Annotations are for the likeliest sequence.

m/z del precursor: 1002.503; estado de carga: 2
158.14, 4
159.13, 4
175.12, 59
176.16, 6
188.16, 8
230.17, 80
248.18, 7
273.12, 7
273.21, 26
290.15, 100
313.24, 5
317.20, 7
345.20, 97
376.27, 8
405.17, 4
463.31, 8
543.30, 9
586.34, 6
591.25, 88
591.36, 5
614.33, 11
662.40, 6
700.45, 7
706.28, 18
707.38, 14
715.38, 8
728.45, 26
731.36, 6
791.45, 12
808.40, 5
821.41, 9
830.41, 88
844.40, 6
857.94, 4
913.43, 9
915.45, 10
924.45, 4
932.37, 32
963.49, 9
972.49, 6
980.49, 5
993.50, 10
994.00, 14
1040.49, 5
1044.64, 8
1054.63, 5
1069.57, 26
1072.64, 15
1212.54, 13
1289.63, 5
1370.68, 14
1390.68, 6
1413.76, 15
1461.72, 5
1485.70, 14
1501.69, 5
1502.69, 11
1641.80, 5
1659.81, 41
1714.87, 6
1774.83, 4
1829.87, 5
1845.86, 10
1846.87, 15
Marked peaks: {"y1": 175.12, "cleaved tag": 230.17, "y2-NH3": 273.12, "y2": 290.15, "a1": 317.20, "b1": 345.20, "y3": 405.17, "b3": 543.30, "a4": 586.34, "y4": 591.25, "b4": 614.33, "y5": 706.28, "b9++": 707.38, "b5": 715.38, "int PTATK(tmt)": 728.45, "y10++": 731.36, "y12-H2O++": 821.41, "y12++": 830.41, "b11++": 857.94, "b12++": 915.45, "y7": 932.37, "prec-H2O++": 993.50, "prec-NH3++": 994.00, "a6": 1044.64, "b6-H2O": 1054.63, "b6": 1072.64, "y8": 1289.63, "y9": 1390.68, "b9": 1413.76, "y10": 1461.72, "y12-H2O": 1641.80, "y12": 1659.81, "b11": 1714.87}
ID: (tmt)-DPTATK(tmt)PEDWDDR (very strong)
Mods: a TMT 6/10/11-plex tag on the N-terminus and a TMT 6/10/11-plex tag on K6; Calculated monoisotopic mass: 2003.0002 Da; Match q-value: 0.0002; Protein: Calreticulin (Calr, P29413); Position in protein: 210-222; Organism: Drosophila melanogaster; Observed mass: 2002.991 Da

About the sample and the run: The sample material stems from Drosophila melanogaster. Conditions of this sample: run type: fraction series; strain: w1118; material: thorax (skeletal muscle), male; mixed conditions: age 1 week and 8 weeks; fraction: 1. Digestion protease: trypsin. Acquisition: HCD on Orbitrap Fusion.